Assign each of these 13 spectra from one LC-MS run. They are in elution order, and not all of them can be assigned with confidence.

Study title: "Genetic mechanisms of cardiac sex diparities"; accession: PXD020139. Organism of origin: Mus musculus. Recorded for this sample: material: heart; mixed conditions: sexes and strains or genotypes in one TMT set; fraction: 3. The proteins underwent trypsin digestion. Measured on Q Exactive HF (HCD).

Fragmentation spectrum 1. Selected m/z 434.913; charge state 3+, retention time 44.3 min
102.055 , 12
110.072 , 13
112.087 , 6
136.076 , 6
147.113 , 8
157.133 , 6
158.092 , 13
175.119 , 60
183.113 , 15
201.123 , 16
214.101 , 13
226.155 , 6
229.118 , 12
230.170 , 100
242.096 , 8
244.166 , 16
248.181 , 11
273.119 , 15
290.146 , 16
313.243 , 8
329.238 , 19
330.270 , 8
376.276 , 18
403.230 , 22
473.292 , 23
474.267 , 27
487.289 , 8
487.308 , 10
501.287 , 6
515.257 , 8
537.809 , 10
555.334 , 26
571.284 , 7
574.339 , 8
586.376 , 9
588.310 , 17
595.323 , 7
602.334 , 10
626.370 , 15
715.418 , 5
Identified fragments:
mz,ion
230.170,tag ion
175.119,y1+
474.267,y4+
403.230,y3+
588.310,y5+
290.146,y2+
201.123,a2+
273.119,y2-NH3+
158.092,y1-NH3+
102.055,immonium E
229.118,b2+
602.334,int. DK(tmt)E
537.809,y7++
586.376,b3+
595.323,y8++
571.284,y5-NH3+
112.087,immonium R-NH3
715.418,b4+
Candidate sequences:
#1 LDK(tmt)ENAIDR, 50%
#2 LDK(tmt)ENALDR, 50%

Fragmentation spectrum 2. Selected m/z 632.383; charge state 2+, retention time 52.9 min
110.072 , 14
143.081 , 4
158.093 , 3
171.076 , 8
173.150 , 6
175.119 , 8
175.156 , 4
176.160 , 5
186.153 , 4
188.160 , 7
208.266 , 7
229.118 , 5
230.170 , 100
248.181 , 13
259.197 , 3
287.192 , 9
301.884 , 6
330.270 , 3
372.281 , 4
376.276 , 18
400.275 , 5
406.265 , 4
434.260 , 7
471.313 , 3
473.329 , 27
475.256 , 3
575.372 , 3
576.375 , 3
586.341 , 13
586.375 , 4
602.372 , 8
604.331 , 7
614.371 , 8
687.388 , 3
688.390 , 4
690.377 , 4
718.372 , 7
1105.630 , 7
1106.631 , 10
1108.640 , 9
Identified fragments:
mz,ion
230.170,tag ion
376.276,y1+
287.192,b1+
400.275,b2+
372.281,a2+
688.390,b5+ iso1
471.313,b3+
576.375,y3+ iso1
259.197,a1+
687.388,b5+
575.372,y3+
Candidate sequences:
#1 (tmt)-GLASEAQK(tmt) with an M+2 precursor, 70%
#2 something else, 30%

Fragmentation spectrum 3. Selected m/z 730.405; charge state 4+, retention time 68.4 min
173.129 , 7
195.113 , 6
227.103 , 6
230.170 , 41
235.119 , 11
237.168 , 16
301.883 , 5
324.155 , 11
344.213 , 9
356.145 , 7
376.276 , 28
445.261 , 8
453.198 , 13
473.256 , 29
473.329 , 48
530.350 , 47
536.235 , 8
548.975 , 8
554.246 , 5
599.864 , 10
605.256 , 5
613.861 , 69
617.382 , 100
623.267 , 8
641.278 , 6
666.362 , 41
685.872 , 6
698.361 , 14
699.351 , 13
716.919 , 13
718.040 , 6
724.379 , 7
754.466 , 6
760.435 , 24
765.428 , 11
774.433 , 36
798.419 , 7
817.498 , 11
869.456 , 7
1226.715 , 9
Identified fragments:
mz,ion
617.382,y4+
613.861,b7++
473.329,y2+
530.350,y3+
230.170,tag ion
774.433,b10++
473.256,b2+
376.276,y1+
237.168,y2++
699.351,b4+
453.198,int. PPEE
765.428,b10-H2O++
817.498,y6+
324.155,int. PPE
235.119,int. PH
1226.715,b7+
344.213,b1+
445.261,a2+
548.975,b11+++
798.419,b5+
356.145,int. EPE
869.456,b6+
227.103,int. EP
685.872,y11++
195.113,int. PP
641.278,int. PPEETS
754.466,int. PEVAK(tmt)
554.246,int. PPEET
Candidate sequences:
#1 (tmt)-NEPEVAK(tmt)PHSPPEETSISGPK(tmt) with an M+1 precursor, 99%

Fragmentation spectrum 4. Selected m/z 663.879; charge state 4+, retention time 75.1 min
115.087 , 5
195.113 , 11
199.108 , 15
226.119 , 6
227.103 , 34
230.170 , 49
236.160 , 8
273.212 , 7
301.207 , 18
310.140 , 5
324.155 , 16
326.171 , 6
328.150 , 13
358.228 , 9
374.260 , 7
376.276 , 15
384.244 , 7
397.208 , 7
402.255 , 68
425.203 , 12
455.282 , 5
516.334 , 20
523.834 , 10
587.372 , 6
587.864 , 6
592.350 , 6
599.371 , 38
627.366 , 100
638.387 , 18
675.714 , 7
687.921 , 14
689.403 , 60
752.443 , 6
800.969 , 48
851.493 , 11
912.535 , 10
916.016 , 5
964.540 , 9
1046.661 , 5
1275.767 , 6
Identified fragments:
mz,ion
627.366,b4+
402.255,b2+
689.403,y4+
230.170,tag ion
800.969,y10++
599.371,a4+
227.103,int. PE
301.207,b1+
638.387,y7++
324.155,int. PPE
376.276,y1+
199.108,int. TP
687.921,y8++
328.150,int. PET
425.203,int. PPET
195.113,int. PP
851.493,y11++
912.535,int. PEVTQK(tmt)
523.834,y5++
964.540,y13++
374.260,a2+
675.714,y14+++
273.212,a1+
384.244,b2-H2O+
587.372,int. TQK(tmt)
752.443,y9++
592.350,y3+
587.864,y6++
1275.767,y7+
326.171,int. PEV
226.119,int. PQ
1046.661,y5+
310.140,int. PET-H2O
916.016,y12++
Candidate sequences:
#1 (tmt)-ATPQPPETPEVTQK(tmt)PSEK(tmt) with an M+1 precursor, 99%

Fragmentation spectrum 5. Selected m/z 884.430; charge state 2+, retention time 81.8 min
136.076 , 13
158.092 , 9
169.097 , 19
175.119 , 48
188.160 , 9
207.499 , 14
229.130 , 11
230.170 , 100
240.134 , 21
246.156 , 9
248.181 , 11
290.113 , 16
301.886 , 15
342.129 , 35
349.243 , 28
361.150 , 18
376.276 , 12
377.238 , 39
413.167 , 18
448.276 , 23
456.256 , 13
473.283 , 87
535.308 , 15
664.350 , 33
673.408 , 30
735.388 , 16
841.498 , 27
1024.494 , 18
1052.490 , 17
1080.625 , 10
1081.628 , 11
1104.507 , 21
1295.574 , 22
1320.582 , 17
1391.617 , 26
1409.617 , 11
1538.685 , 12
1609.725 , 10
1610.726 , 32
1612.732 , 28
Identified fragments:
mz,ion
230.170,tag ion
473.283,y4+
175.119,y1+
377.238,b1+
664.350,b4+
349.243,a1+
1391.617,y13+
448.276,b2+
1295.574,b10+
1104.507,y10+
1024.494,a8+
1052.490,b8+
1320.582,y12+
735.388,b5+
535.308,b3+
136.076,immonium Y
456.256,y4-NH3+
229.130,y2-NH3+
1409.617,b11+
158.092,y1-NH3+
246.156,y2+
Candidate sequences:
#1 (tmt)-FASEAN(-nh3)GYQDNIAR, 70%
#2 something else, 30%

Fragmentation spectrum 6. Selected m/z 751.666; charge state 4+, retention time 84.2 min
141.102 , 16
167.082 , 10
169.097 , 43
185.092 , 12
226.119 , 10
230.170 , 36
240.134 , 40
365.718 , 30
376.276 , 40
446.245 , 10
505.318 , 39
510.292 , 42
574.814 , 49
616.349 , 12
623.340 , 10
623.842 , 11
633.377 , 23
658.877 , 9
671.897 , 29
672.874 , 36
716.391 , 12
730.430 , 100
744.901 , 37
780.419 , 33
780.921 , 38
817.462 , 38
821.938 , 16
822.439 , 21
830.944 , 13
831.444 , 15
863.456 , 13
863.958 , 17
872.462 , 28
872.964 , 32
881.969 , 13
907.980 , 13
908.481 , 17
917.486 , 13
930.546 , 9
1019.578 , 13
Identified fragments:
mz,ion
730.430,y4+
574.814,b6++
169.097,int. AP
510.292,b5++
376.276,y1+
240.134,int. APA
505.318,y2+
780.921,b11++ iso1
817.462,y5+
744.901,b10++
230.170,tag ion
672.874,b8++
780.419,b11++
872.964,b13-H2O++ iso1
365.718,y4++
872.462,b13-H2O++
633.377,y3+
822.439,b12-H2O++ iso1
908.481,b14-NH3++
141.102,int. AP-CO
821.938,b12-H2O++
831.444,b12++ iso1
907.980,b14-H2O++
1019.578,b5+
830.944,b12++
716.391,b9++
185.092,int. SP
616.349,y3-NH3+
623.842,b7++ iso1
623.340,b7++
446.245,b2+
226.119,int. PQ
167.082,int. SP-H2O
930.546,y6+
Candidate sequences:
#1 (tmt)-TDK(tmt)TDEPVSGATTAPAALSPQEK(tmt) with an M+2 precursor, 99%

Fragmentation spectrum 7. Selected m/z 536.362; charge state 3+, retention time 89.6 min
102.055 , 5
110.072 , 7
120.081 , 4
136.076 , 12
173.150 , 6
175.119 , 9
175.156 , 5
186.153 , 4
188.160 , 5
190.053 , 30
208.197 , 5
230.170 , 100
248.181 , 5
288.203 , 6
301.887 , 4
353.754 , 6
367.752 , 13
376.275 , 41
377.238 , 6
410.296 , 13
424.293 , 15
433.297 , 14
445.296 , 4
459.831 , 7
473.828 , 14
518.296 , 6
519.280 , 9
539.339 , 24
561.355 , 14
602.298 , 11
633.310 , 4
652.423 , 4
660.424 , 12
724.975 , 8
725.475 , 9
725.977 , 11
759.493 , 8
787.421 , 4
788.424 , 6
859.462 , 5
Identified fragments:
mz,ion
230.170,tag ion
376.275,y1+
424.293,b3++
561.355,y3+
473.828,b4++
433.297,y2+
367.752,b2++
660.424,y4+
759.493,y5+
377.238,b1+
120.081,immonium F
Candidate sequences:
#1 (tmt)-FK(tmt)IVVQGK(tmt) with an M+1 precursor, 99%

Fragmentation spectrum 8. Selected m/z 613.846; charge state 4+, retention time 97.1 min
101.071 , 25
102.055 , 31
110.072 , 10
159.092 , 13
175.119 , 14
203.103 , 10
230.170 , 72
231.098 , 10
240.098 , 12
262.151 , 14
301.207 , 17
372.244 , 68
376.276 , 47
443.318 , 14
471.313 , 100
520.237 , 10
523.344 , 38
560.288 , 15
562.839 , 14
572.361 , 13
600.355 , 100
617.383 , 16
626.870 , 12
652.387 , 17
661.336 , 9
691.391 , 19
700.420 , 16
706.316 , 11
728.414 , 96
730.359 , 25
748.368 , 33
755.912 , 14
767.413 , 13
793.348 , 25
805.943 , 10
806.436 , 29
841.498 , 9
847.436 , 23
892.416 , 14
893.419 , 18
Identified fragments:
mz,ion
600.355,b4+
471.313,b3+
728.414,b5+
230.170,tag ion
372.244,b2+
376.276,y1+
523.344,y2+
102.055,immonium E
806.436,y9++
101.071,immonium Q
691.391,y7++
652.387,y3+
301.207,b1+
700.420,a5+
562.839,y5++
755.912,y8++
443.318,a3+
767.413,y4+
572.361,a4+
626.870,y6++
231.098,int. TE
203.103,int. TE-CO
841.498,b6+
Candidate sequences:
#1 (tmt)-AAVEQLTEEQK(tmt)N(deam)EFK(tmt), 99%

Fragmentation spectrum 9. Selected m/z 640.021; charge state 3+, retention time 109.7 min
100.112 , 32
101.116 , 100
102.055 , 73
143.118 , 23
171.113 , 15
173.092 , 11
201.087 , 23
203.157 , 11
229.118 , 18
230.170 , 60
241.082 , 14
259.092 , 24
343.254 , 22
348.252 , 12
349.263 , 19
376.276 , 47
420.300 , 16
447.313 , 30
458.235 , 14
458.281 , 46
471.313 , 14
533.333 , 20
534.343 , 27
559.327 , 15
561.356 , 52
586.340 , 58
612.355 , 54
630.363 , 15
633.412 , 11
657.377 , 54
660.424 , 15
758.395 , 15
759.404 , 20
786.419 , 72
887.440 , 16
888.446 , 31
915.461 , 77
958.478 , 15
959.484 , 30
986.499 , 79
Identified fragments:
mz,ion
986.499,b7+
102.055,immonium E
230.170,tag ion
561.356,y3+
376.276,y1+
447.313,y2+
343.254,b1+
471.313,b2+
Candidate sequences:
#1 (tmt)-LQEAEEGVEAANAK(tmt) with an M+1 precursor, 60%
#2 something else, 40%

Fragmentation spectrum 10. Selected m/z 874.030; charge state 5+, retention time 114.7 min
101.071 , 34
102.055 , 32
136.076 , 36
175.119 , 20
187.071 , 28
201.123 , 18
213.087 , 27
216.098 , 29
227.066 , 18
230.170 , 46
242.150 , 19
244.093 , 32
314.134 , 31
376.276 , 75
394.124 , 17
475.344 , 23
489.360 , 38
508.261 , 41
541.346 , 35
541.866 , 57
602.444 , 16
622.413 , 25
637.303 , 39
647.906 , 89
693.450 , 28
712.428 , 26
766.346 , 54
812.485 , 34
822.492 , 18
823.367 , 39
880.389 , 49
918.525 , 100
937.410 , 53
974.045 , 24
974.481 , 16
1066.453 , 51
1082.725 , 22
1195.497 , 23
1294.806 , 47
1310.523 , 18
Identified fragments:
mz,ion
918.525,y15++
647.906,y10++
541.866,y8++
766.346,b4+
937.410,b7+
1066.453,b8+
880.389,b6+
1294.806,y10+
230.170,tag ion
508.261,b2+
637.303,b3+
823.367,b5+
136.076,immonium Y
541.346,y5+
812.485,y13++
101.071,immonium Q
102.055,immonium E
244.093,int. DQ
314.134,int. PDT
216.098,int. SQ
187.071,int. EG
213.087,int. PD
712.428,y11++
974.045,y16-NH3++
1195.497,b9+
1082.725,y8+
175.119,y1+
242.150,int. QL
1310.523,b10+
201.123,int. LS
394.124,int. DYD
Candidate sequences:
#1 (tmt)-YDEEGGGEEDQDYDLSQLQQPDTVEPDAIK(tmt)PVGIR with an M+2 precursor, 90%

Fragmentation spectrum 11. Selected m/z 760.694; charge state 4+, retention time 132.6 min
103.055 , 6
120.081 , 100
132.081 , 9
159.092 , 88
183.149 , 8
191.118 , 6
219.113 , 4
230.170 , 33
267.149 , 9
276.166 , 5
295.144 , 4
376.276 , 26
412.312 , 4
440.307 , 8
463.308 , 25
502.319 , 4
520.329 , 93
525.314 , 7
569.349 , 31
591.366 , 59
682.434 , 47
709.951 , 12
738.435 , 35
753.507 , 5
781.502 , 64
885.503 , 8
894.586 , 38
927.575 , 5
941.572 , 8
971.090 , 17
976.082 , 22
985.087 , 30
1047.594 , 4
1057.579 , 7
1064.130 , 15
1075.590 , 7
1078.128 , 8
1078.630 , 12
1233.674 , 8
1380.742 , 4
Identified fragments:
mz,ion
120.081,immonium F
520.329,y3+
159.092,immonium W
781.502,b5+
591.366,y4+
682.434,b4+
894.586,b6+
738.435,y5+
230.170,tag ion
569.349,b3+
985.087,b17++
376.276,y1+
463.308,y2+
976.082,b17-H2O++
1078.630,b18++ iso1
709.951,b11++
267.149,int. FF-CO
440.307,b2+
1078.128,b18++
885.503,y6+
941.572,b16++
525.314,int. PITGR
191.118,int. FA-CO
753.507,a5+
412.312,a2+
502.319,y3-H2O+
219.113,int. FA
295.144,int. FF
Candidate sequences:
#1 (tmt)-PIELVIPITGRPPPTASWFFAGSK(tmt), 99%

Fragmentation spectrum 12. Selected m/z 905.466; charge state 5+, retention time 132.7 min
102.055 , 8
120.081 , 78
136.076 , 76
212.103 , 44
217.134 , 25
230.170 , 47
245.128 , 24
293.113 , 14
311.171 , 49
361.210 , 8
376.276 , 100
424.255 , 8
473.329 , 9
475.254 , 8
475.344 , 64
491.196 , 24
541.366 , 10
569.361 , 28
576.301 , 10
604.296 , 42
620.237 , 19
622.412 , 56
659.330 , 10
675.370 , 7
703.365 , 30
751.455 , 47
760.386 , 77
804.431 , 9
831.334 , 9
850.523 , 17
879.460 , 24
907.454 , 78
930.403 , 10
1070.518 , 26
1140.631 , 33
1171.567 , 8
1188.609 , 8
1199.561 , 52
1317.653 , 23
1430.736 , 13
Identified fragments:
mz,ion
376.276,y1+
120.081,immonium F
907.454,b6+
760.386,b5+
136.076,immonium Y
475.344,y2+
622.412,y3+
1199.561,b8+
311.171,int. PNV
751.455,y4+
230.170,tag ion
212.103,int. PN
604.296,b3+
1140.631,y15++
703.365,b4+
569.361,int. PNK(tmt)
1070.518,b7+
217.134,int. PF-CO
245.128,int. PF
879.460,a6+
491.196,int. PFMD
620.237,int. PFMDE
850.523,y5+
293.113,int. YE
576.301,a3+
102.055,immonium E
1171.567,a8+
475.254,b2+
361.210,b1+
424.255,int. PNVI
675.370,a4+
Candidate sequences:
#1 (tmt)-MNEVGFYEPFMDEPNVIPNK(tmt)PYTEEELVEFVK(tmt) with an M+2 precursor, 90%

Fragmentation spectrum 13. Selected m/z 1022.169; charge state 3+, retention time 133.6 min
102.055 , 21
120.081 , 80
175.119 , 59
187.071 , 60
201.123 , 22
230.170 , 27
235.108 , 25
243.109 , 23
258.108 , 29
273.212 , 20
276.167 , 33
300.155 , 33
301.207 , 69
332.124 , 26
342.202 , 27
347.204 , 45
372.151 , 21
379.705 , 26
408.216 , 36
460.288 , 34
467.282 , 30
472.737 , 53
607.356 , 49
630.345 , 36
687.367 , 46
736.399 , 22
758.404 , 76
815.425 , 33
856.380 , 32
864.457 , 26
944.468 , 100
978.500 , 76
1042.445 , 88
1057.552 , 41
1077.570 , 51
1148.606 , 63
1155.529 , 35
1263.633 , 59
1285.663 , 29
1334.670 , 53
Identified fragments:
mz,ion
944.468,b8-H3PO4+
1042.445,b8+
120.081,immonium F
978.500,y8+
758.404,b6-H3PO4+
301.207,b1+
1148.606,y10+
187.071,int. GE
1263.633,y11+
175.119,y1+
1334.670,y12+
1077.570,y9+
607.356,y5+
687.367,b5-H3PO4+
347.204,y3+
1057.552,b9-H3PO4+
630.345,b4-H3PO4+
1155.529,b9+
460.288,y4+
300.155,int. GEL
815.425,b7-H3PO4+
276.167,y2+
856.380,b6+
467.282,b3-H3PO4+
1285.663,b11-H3PO4+
258.108,int. QE
342.202,int. LLD
230.170,tag ion
864.457,y7+
235.108,int. FS
243.109,int. NQ
201.123,int. SL
736.399,y6+
102.055,immonium E
372.151,int. NQE
273.212,a1+
Candidate sequences:
#1 (tmt)-APS(ph)YGAGELLDFSLADAVNQEFLATR, 98%